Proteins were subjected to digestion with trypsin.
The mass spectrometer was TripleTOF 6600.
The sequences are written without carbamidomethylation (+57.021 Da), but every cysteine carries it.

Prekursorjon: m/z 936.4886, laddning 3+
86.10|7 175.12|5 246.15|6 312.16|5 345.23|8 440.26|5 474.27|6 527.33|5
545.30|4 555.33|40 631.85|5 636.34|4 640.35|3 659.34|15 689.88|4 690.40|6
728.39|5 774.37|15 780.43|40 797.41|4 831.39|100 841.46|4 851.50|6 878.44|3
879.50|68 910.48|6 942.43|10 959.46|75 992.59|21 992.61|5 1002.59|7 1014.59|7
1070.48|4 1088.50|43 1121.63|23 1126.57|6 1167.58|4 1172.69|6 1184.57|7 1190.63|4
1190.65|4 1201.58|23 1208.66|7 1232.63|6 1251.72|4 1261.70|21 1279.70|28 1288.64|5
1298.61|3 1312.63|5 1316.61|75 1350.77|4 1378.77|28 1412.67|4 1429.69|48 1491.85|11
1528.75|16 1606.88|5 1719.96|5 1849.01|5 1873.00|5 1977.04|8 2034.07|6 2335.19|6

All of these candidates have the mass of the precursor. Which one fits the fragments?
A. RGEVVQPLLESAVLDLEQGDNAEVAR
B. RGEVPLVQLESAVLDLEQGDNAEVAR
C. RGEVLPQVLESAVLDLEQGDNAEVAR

C, namely RGEVLPQVLESAVLDLEQGDNAEVAR. b and y ions with a match: 29 for A, 29 for B and 31 for C.

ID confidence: confident
Peak assignments: 86.10 = imm L/I, 175.12 = y1, 246.15 = y2, 345.23 = y3, 440.26 = b8++, 474.27 = y4, 545.30 = y5, 555.33 = b5, 631.85 = b12-NH3++, 640.35 = b12++, 659.34 = y6, 689.88 = b13++, 774.37 = y7, 780.43 = b7, 831.39 = y8, 851.50 = a8, 879.50 = b8, 942.43 = y9-NH3, 959.46 = y9, 992.59 = b9, 1070.48 = y10-H2O, 1088.50 = y10, 1121.63 = b10, 1184.57 = y11-NH3, 1190.65 = b11-H2O, 1201.58 = y11, 1208.66 = b11, 1261.70 = b12-H2O, 1279.70 = b12, 1288.64 = y24-H2O++, 1298.61 = y12-H2O, 1316.61 = y12, 1350.77 = a13, 1378.77 = b13, 1412.67 = y13-NH3, 1429.69 = y13, 1491.85 = b14, 1528.75 = y14, 1606.88 = b15, 1719.96 = b16, 1849.01 = b17, 1977.04 = b18, 2034.07 = b19